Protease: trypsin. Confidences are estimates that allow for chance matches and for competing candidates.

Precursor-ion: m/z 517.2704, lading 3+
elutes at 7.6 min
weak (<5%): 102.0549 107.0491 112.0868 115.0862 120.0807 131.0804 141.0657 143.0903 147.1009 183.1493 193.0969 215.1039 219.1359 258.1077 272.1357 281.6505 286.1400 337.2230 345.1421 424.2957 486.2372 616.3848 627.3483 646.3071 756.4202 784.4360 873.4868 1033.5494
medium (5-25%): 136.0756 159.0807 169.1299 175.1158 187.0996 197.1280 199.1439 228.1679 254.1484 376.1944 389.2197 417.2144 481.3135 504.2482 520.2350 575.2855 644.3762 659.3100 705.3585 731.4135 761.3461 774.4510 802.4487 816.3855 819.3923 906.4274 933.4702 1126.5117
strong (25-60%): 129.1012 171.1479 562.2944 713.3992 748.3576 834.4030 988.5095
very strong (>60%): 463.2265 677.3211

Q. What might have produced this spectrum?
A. KVPVGYSAADVSSNR - very high

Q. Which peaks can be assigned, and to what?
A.
112.09 imm R-NH3
136.08 imm Y
197.13 internal VP
215.10 internal DV
228.17 b2
254.15 internal PVG
258.11 internal AAD
272.14 y2-NH3
281.65 y5++
286.14 internal ADV
345.14 internal SAAD
376.19 y3
417.21 internal PVGY
424.30 b4
463.23 y4
481.31 b5
504.25 internal PVGYS
562.29 y5
575.29 internal PVGYSA
616.38 a6
627.35 b6-NH3
644.38 b6
659.31 y6-H2O
677.32 y6
713.40 b7-H2O
731.41 b7
748.36 y7
774.45 a8
784.44 b8-H2O
802.45 b8
819.39 y8
873.49 b9
906.43 y9
988.51 b10
1126.51 y11

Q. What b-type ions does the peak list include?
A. b2, b4, b5, b6, b7, b8, b9 and b10.

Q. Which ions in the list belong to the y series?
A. y3, y4, y5, y6, y7, y8, y9 and y11.

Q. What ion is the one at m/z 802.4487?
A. The signal at m/z 802.4487 is annotated b8: the first 8 residues (KVPVGYSA), charge 1+.